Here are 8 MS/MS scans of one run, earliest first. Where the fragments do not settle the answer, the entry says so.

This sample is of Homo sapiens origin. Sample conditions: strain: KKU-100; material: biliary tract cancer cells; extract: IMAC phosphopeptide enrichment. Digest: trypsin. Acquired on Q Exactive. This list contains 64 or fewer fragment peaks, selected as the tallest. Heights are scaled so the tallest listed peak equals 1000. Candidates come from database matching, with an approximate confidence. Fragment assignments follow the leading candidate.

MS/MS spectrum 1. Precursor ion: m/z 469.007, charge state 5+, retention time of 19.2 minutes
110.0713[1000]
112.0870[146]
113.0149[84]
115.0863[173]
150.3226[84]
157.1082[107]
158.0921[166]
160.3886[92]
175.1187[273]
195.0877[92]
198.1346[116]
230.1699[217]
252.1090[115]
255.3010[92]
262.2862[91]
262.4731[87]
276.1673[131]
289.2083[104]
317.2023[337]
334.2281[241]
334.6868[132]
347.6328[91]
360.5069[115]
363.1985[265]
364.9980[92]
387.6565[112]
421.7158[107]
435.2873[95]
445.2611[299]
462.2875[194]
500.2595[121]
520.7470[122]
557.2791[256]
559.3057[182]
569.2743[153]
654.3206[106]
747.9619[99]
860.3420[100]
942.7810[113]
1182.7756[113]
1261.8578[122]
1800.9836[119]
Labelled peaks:
immonium H: 110.07
immonium R-NH3: 112.09
y1-H2O+: 157.11
y1-NH3+: 158.09
y1+: 175.12
int. GH: 195.09
intact tag: 230.17
int. NH: 252.11
y2+: 276.17
a1+: 289.21
b1+: 317.20
y3+: 363.20
y7++: 421.72
b2+: 445.26
y4+: 500.26
y9-H3PO4++: 520.75
y5+: 557.28
b3+: 559.31
y10-H3PO4++: 569.27
Peptide: (+229.16)-SQNHSRS(+79.97)PS(+79.97)EERGHSTR
Reliability: 0.80
Other possibilities: (+229.16)-SQNHS(+79.97)RSPS(+79.97)EERGHSTR, probability 0.15
From protein: Nuclear speckle splicing regulatory protein 1 (NSRP1, Q9H0G5) | Observed mass: 2339.999 Da

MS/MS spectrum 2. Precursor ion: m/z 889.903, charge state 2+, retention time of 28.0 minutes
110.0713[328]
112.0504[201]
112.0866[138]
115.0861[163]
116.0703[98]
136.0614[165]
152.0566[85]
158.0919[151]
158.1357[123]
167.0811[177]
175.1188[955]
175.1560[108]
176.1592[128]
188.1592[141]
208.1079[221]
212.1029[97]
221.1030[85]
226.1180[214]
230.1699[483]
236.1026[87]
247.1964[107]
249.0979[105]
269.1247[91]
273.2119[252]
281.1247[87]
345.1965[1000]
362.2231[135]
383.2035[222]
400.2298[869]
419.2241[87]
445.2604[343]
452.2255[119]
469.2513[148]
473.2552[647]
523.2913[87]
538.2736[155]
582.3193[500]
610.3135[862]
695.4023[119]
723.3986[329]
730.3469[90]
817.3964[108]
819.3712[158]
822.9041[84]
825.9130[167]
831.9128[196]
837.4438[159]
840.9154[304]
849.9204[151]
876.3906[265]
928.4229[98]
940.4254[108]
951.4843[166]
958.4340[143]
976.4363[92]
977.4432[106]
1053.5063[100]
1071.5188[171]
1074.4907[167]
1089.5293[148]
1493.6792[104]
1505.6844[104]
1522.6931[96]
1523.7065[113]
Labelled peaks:
immonium H: 110.07
immonium R-NH3: 112.09
y1-NH3+: 158.09
y1+: 175.12
int. PQ: 226.12
intact tag: 230.17
b1+: 345.20
y3-NH3+: 383.20
y3+: 400.23
a2+: 445.26
y4-H3PO4+: 469.25
b2+: 473.26
a3+: 582.32
b3+: 610.31
a4+: 695.40
b4+: 723.40
y7-H3PO4+: 730.35
b5+: 837.44
precursor-H3PO4++: 840.92
b6+: 951.48
y9-H3PO4+: 958.43
y10-H3PO4+: 1071.52
Peptide: (+229.16)-DQHLNNSSSS(+79.97)PQR
Reliability: 0.95
Elemental formula: C65[13C]4H113N23[15N]O29P | Calculated monoisotopic mass: 1777.7947 Da | Matched intensity: 60% | From protein: Pericentriolar material 1 protein (PCM1, Q15154) | Observed mass: 1777.791 Da

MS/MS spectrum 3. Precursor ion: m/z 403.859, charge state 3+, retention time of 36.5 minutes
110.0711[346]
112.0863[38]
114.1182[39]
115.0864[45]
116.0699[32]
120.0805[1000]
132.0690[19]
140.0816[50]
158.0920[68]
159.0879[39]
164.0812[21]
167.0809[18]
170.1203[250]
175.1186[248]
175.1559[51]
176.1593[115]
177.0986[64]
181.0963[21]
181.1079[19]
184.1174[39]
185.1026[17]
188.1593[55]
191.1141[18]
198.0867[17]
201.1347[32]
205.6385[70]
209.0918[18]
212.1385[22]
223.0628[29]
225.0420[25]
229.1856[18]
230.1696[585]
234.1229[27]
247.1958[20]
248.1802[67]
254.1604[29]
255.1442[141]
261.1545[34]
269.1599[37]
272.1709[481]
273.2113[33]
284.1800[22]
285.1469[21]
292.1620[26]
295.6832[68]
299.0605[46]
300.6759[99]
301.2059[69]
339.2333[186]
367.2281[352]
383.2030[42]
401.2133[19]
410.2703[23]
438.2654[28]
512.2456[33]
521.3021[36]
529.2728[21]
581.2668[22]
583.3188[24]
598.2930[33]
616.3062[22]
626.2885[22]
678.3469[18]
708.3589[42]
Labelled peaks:
immonium H: 110.07
immonium R-NH3: 112.09
immonium F: 120.08
y1-NH3+: 158.09
y1+: 175.12
b1++: 184.12
intact tag: 230.17
y2-H2O+: 254.16
y2-NH3+: 255.14
y2+: 272.17
b3-H3PO4++: 292.16
a1+: 339.23
b1+: 367.23
y3-H2O+: 383.20
y3+: 401.21
y4-NH3+: 512.25
y4+: 529.27
b3-H3PO4+: 583.32
y5-H3PO4+: 598.29
Peptide: (+229.16)-HFS(+79.97)QEPR
Reliability: 0.99
Elemental formula: C47[13C]4H78N14[15N]O17P | Calculated monoisotopic mass: 1208.5542 Da | Matched intensity: 67% | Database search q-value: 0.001 | From protein: Pleckstrin homology domain-containing family M member 1 (PLEKHM1, Q9Y4G2) | Observed mass: 1208.555 Da

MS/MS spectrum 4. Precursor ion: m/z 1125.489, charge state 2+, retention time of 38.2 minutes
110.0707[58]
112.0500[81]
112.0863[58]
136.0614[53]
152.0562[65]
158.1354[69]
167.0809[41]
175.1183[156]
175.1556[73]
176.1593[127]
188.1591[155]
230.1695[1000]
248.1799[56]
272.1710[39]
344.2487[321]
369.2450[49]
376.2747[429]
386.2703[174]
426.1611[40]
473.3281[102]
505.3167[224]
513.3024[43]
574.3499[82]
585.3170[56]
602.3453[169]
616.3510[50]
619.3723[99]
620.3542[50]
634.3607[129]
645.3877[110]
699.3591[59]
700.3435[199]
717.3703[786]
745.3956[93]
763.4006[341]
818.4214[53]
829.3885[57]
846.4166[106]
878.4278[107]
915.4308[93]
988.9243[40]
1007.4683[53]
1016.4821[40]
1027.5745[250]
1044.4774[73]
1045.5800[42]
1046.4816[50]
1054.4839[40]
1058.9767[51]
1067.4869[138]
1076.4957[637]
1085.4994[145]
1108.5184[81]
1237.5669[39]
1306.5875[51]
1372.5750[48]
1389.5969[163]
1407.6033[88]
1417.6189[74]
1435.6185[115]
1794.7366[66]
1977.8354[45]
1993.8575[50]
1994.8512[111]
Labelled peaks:
immonium R-NH3: 112.09
intact tag: 230.17
y1+: 376.27
b1+: 386.27
y2+: 505.32
a3+: 574.35
b3-NH3+: 585.32
b3+: 602.35
y3-H2O+: 616.35
y3+: 634.36
b4-H2O+: 699.36
b4-NH3+: 700.34
b4+: 717.37
y4-H2O+: 745.40
y4+: 763.40
a5+: 818.42
b5-NH3+: 829.39
b5+: 846.42
y5+: 878.43
b6-H3PO4+: 915.43
y6+: 1007.47
b7-H3PO4+: 1044.48
precursor-H3PO4++: 1076.50
y7+: 1108.52
y8+: 1237.57
y9-H3PO4+: 1306.59
b10-H3PO4+: 1389.60
y10-H3PO4+: 1435.62
Peptide: (+229.16)-RSEDES(+79.97)ETEDEEEK(+229.16)
Reliability: 0.98
Elemental formula: C81[13C]8H143N20[15N]2O43P | Calculated monoisotopic mass: 2248.9626 Da | Matched intensity: 64% | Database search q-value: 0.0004 | From protein: DNA replication licensing factor MCM3 (MCM3, P25205) | Observed mass: 2248.963 Da

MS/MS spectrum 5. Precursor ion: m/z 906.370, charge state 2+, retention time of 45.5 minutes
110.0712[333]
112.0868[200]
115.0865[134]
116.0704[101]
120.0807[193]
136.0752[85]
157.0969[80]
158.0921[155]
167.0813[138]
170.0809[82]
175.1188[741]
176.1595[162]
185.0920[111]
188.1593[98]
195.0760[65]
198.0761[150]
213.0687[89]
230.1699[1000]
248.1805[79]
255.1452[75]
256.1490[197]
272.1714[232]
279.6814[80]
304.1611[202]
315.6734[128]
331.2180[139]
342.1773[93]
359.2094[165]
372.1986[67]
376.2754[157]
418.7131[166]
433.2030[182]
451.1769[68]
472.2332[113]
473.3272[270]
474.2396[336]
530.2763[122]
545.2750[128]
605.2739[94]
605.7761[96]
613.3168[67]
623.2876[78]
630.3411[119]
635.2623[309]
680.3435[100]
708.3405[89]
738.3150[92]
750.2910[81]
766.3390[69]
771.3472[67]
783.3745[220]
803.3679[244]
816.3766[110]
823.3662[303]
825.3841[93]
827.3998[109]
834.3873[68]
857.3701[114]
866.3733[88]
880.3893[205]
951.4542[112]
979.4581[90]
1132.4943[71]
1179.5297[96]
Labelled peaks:
immonium R-NH3: 112.09
immonium Y: 136.08
y1-NH3+: 158.09
y1+: 175.12
intact tag: 230.17
a1+: 331.22
b1+: 359.21
y3-CH4SO+: 372.20
b2+: 474.24
b3+: 545.28
a4+: 680.34
b4+: 708.34
b5+: 823.37
b6+: 880.39
b7+: 979.46
Peptide: (+229.16)-EDAYDGVTS(+79.97)ENM(+15.99)R
Reliability: 0.70
Other possibilities: (+229.16)-EDAYDGVT(+79.97)SENM(+15.99)R, probability 0.25
From protein: Transmembrane protein 106B (TMEM106B, Q9NUM4) | Observed mass: 1810.725 Da

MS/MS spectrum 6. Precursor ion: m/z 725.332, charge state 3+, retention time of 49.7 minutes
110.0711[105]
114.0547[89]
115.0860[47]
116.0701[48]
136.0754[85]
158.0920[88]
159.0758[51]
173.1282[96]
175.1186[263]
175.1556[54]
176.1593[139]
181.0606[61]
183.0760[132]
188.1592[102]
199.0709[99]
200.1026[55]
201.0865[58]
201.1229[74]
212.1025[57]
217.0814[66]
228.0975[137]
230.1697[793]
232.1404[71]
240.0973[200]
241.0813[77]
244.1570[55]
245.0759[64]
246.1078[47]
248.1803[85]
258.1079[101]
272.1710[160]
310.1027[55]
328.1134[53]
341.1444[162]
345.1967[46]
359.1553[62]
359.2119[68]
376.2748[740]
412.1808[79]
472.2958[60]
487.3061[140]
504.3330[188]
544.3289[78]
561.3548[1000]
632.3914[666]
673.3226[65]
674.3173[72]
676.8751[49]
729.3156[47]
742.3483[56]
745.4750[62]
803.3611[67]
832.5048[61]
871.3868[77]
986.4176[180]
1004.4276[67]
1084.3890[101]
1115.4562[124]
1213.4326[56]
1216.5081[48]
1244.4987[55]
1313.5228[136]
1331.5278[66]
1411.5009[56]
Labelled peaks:
b1+: 114.05
int. GT: 159.08
int. SL-CO: 173.13
b2-H2O+: 183.08
int. ES-H2O: 199.07
b2+: 201.09
int. SL: 201.12
int. ES: 217.08
int. SGT-H2O: 228.10
intact tag: 230.17
b3-H2O+: 240.10
y2-NH3++: 244.16
int. ED: 245.08
int. SGT: 246.11
b3+: 258.11
b4-H2O+: 341.14
b4+: 359.16
y1+: 376.27
b5-H2O+: 412.18
y2-NH3+: 487.31
y2+: 504.33
y3-NH3+: 544.33
y3+: 561.35
y4+: 632.39
b7+: 673.32
b8-H3PO4+: 742.35
y5+: 745.48
y6+: 832.50
b9-H3PO4+: 871.39
b10-H3PO4+: 986.42
b10+: 1084.39
b11-H3PO4+: 1115.46
b11+: 1213.43
b12-H3PO4+: 1244.50
b13-H3PO4+: 1331.53
b13-H2O+: 1411.50
Peptide: (+42.01)-ASGTASRS(+79.97)EDEESLAGQK(+229.16)
Reliability: 0.90
Other possibilities: (+42.01)-ASGTAS(+79.97)RSEDEESLAGQK(+229.16), probability 0.10
Elemental formula: C81[13C]4H142N24[15N]O39P | Calculated monoisotopic mass: 2172.9739 Da | Matched intensity: 73% | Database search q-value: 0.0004 | From protein: Microspherule protein 1 (MCRS1, Q96EZ8) | Observed mass: 2172.974 Da

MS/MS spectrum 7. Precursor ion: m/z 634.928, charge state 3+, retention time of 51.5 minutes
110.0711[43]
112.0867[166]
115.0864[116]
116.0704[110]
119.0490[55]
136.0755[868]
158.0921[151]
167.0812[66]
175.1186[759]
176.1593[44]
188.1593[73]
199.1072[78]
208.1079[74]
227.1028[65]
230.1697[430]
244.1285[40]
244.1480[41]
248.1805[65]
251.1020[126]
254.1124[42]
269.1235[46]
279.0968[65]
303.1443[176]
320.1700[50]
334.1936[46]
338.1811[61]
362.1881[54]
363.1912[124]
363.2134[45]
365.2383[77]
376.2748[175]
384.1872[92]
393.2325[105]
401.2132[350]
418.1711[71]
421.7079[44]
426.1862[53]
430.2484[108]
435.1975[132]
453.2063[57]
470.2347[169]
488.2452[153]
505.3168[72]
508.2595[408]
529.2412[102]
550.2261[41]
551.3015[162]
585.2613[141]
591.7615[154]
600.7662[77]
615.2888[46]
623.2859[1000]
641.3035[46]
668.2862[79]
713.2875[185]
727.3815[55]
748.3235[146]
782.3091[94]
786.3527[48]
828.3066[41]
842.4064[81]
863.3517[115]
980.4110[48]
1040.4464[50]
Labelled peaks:
immonium R-NH3: 112.09
immonium Y: 136.08
y1-NH3+: 158.09
y1+: 175.12
int. PE-CO: 199.11
int. PE: 227.10
intact tag: 230.17
int. DY-CO: 251.10
int. DY: 279.10
int. YR: 320.17
a1+: 365.24
y3-NH3+: 384.19
b1+: 393.23
y3+: 401.21
int. DYR: 435.20
y4-H3PO4+: 470.23
b2+: 508.26
b6++: 529.24
int. DDYR: 550.23
y5-H3PO4+: 585.26
y9-H3PO4++: 591.76
b3+: 623.29
b8++: 668.29
y6-H3PO4+: 748.32
b4+: 786.35
y7-H3PO4+: 863.35
b6-NH3+: 1040.45
Peptide: (+229.16)-YDDYRDYDS(+79.97)PER
Reliability: 0.99
Elemental formula: C76[13C]4H113N19[15N]O32P | Calculated monoisotopic mass: 1901.7672 Da | Matched intensity: 67% | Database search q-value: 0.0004 | From protein: RNA-binding protein 5 (RBM5, P52756) | Observed mass: 1901.762 Da

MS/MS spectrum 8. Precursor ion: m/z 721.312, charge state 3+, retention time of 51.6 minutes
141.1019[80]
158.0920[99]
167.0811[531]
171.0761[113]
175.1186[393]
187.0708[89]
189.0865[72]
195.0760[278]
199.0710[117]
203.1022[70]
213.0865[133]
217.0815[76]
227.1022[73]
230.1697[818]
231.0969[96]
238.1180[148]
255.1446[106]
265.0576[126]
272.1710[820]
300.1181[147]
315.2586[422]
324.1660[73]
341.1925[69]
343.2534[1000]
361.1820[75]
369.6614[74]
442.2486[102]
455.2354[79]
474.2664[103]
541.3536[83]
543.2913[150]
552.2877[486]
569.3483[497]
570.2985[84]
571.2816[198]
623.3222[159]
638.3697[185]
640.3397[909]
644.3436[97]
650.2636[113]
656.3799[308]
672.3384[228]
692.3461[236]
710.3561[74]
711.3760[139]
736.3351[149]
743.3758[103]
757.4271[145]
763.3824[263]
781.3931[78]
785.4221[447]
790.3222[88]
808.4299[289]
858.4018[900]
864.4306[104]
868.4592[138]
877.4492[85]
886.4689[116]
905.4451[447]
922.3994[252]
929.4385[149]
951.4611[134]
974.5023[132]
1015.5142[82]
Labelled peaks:
y1-NH3+: 158.09
y1+: 175.12
int. ES-CO: 189.09
int. ES-H2O: 199.07
int. ET-CO: 203.10
int. ET-H2O: 213.09
int. ES: 217.08
int. PE: 227.10
intact tag: 230.17
int. ET: 231.10
y2-NH3+: 255.14
int. S(+79.97)P: 265.06
y2+: 272.17
a1+: 315.26
y3-H3PO4+: 341.19
b1+: 343.25
y4-H3PO4+: 455.24
a3+: 541.35
y5-H3PO4+: 552.29
b3+: 569.35
y6-H3PO4+: 623.32
b4-H2O+: 638.37
y5+: 650.26
b4+: 656.38
y7-H3PO4+: 710.36
a5+: 757.43
y8-H3PO4+: 781.39
b5+: 785.42
y7-H2O+: 790.32
b6-H2O+: 868.46
b6+: 886.47
b7+: 1015.51
Peptide: (+229.16)-IPESETES(+79.97)TASAPNS(+79.97)PR
Reliability: 0.65
Other possibilities: (+229.16)-IPESETEST(+79.97)ASAPNS(+79.97)PR, probability 0.35
From protein: Son of sevenless homolog 1 (SOS1, Q07889) | Observed mass: 2160.914 Da